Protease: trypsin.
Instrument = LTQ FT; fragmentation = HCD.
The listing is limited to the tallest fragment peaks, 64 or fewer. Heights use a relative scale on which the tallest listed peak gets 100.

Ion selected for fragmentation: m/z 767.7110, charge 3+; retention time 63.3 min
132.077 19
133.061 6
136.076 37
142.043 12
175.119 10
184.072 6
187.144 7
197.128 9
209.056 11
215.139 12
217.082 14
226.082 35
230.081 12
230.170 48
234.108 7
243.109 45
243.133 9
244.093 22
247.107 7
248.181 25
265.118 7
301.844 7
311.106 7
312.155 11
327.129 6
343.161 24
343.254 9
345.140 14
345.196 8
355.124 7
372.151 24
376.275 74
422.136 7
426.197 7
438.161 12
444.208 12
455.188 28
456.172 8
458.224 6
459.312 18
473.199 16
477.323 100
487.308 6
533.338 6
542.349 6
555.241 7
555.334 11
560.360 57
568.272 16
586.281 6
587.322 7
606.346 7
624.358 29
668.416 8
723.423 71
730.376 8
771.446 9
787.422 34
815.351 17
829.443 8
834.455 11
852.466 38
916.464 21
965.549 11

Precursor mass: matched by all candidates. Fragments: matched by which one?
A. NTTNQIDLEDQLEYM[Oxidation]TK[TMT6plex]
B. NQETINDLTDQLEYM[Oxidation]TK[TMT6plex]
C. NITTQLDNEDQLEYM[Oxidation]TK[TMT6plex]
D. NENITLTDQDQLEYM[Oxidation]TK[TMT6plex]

Answer B: NQETINDLTDQLEYM[Oxidation]TK[TMT6plex].

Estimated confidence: near certain
Fragment matches:
477.323  y2
376.275  y1
723.423  y4-CH4SO
560.360  y3-CH4SO
230.170  intact tag
243.109  b2
852.466  y5-CH4SO
136.076  imm. Y
226.082  b2-NH3
787.422  y4
624.358  y3
455.188  b4-H2O
372.151  b3
343.161  internal-IND
244.093  internal-DQ
916.464  y5
459.312  y2-H2O
815.351  b7
568.272  b5-H2O
473.199  b4
345.140  internal-TDQ
217.082  internal-TD
444.208  internal-TIND
215.139  internal-TI
965.549  y6-CH4SO
243.133  internal-LE
197.128  internal-TI-H2O
456.172  b4-NH3
187.144  internal-TI-CO
355.124  b3-NH3
311.106  internal-YM[Oxidation]
606.346  y3-H2O
458.224  internal-ETIN
586.281  b5
327.129  internal-TDQ-H2O